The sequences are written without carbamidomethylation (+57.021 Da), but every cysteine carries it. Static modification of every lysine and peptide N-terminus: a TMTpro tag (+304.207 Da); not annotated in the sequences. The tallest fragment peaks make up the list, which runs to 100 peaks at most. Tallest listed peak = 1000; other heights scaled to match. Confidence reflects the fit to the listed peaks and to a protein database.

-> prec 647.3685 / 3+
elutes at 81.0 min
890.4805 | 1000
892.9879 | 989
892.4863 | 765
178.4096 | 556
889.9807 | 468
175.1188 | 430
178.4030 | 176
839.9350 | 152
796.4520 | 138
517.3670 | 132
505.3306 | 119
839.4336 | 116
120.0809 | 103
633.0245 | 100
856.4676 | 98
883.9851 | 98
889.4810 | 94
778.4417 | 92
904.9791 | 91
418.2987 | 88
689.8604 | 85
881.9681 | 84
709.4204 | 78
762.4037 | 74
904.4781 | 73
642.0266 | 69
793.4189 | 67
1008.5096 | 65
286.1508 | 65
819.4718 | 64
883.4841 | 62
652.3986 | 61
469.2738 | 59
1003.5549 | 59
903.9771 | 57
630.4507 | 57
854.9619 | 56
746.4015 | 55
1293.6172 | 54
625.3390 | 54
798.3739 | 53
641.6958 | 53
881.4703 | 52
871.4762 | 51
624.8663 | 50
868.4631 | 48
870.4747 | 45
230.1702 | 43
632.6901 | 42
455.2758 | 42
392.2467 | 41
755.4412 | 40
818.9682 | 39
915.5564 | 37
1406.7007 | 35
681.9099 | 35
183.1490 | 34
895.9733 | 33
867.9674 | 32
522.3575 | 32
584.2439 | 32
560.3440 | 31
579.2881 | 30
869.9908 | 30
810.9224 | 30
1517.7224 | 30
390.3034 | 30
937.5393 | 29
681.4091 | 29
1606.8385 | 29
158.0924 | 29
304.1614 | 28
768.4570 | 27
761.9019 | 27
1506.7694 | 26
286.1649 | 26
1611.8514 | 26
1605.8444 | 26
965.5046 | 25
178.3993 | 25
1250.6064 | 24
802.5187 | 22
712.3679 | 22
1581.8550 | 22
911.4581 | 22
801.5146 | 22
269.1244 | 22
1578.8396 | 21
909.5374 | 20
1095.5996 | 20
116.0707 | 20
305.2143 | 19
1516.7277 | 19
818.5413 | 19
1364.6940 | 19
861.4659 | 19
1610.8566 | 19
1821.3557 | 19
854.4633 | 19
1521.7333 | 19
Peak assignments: none made
First choice: unknown

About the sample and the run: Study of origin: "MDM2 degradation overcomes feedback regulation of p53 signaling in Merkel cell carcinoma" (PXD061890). The sample was obtained from Homo sapiens. Digestion of the proteins employed trypsin. Fragmentation by HCD; spectra measured on Orbitrap Fusion Lumos.